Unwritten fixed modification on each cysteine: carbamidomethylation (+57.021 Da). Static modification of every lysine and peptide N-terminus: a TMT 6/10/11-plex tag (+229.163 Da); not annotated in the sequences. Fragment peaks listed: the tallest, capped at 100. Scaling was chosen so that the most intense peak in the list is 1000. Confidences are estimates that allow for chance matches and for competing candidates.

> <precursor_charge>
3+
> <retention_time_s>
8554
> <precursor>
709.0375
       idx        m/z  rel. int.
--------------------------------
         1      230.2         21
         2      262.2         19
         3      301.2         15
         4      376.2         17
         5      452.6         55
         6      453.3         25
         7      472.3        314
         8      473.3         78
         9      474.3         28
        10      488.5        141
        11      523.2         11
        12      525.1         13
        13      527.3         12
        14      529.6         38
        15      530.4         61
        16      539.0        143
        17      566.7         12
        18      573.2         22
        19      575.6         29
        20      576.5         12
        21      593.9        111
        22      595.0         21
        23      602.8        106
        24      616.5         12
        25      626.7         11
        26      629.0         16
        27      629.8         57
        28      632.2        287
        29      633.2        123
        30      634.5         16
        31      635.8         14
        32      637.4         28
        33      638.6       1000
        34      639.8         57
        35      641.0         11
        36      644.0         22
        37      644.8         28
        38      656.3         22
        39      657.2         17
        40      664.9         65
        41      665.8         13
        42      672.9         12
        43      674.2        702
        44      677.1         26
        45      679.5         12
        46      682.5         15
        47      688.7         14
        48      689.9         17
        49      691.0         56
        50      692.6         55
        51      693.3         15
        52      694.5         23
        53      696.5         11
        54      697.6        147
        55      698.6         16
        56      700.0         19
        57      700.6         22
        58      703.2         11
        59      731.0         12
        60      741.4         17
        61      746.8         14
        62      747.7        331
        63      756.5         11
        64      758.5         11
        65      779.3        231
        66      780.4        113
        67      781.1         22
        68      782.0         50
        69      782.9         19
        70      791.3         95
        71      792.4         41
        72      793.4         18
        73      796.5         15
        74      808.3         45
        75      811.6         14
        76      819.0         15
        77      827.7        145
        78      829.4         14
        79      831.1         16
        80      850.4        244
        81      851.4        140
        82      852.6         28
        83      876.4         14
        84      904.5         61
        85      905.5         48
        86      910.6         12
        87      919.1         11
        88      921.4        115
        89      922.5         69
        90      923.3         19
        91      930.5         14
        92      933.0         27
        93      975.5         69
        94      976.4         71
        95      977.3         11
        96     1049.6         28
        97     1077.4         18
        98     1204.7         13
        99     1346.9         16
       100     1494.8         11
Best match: EDVAFLATQAAFCPLSR
Posterior probability: 0.99
Calculated mass: 2124.0877 Da
Precursor error: +1.4 ppm
Share of listed intensity explained: 71%
Bonds covered: 10 of 16
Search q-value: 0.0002
Ion assignments: 472.3 = y4; 632.2 = y5; 779.3 = y6; 850.4 = y7; 921.4 = y8; 575.6 = y10(2+); 573.2 = b3; 791.3 = b5; 904.5 = b6; 975.5 = b7; 488.5 = b7(2+); 539.0 = b8(2+); 638.6 = b10(2+); 674.2 = b11(2+); 747.7 = b12(2+); 827.7 = b13(2+); 593.9 = b9-H2O(2+); 664.9 = b11-H2O(2+); 473.3 = y4 iso1; 633.2 = y5 iso1; 780.4 = y6 iso1; 792.4 = b5 iso1; 851.4 = y7 iso1; 922.5 = y8 iso1

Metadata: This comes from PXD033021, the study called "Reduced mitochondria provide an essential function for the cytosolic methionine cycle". Origin (species): Paratrimastix pyriformis. Recorded for this sample: material: cells; tmt channels: differential centrifugation subcellular fractions (LOPIT). Cleavage enzyme: trypsin. Instrument = Orbitrap Fusion; fragmentation = CID. Expect fragment mass errors of up to 0.5 m/z.